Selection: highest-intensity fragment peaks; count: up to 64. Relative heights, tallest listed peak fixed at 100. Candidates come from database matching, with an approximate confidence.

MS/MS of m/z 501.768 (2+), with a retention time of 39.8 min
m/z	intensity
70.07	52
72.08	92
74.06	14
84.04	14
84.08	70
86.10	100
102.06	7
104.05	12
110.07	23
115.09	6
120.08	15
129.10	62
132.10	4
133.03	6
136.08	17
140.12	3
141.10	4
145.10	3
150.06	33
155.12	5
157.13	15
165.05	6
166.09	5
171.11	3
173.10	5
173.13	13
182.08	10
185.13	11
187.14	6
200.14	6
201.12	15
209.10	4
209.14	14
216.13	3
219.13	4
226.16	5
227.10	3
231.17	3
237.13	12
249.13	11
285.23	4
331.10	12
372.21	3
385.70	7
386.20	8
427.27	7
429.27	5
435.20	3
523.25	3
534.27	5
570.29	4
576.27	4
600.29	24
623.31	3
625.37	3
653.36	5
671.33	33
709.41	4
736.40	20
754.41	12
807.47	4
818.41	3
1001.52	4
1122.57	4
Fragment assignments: 150.06 is y(1), 249.13 is y(2), 576.27 is y(5), 818.41 is y(7), 185.13 is b(2), 427.27 is b(4), 653.36 is b(6), 754.41 is b(7), 736.40 is b(7)-H2O, 157.13 is a(2), 285.23 is a(3), 625.37 is a(6), 173.13 is internal TV-CO, 200.14 is internal AK, 201.12 is internal TV, 227.10 is internal PE, 70.07 is P immonium, 72.08 is V immonium, 74.06 is T immonium, 84.04 is E-H2O immonium, 84.08 is K-NH3 immonium, 86.10 is L/I immonium, 102.06 is E immonium, 104.05 is M immonium
Putative peptide: IAKNPETVM (99%)
Chemical formula: C43H75N11O14S | Calculated mass: 1001.5216 Da | Bonds covered: 5 of 8

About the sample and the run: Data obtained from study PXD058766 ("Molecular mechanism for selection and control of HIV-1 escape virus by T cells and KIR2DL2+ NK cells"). Species in the dataset: Homo sapiens and Human immunodeficiency virus 1. Conditions of this sample: strain: CD4.221-C*12:02; material: B lymphoblastoid cells; treatment: HIV-1 NL4-3 PolV472A infection; genotype: virus Pol V472A mutant; time: 3 days post infection; extract: HLA class I peptides (W6/32 immunoprecipitation); fraction: even fraction pool. The analysis was done without digesting the sample with a protease. Spectra from Q Exactive HF.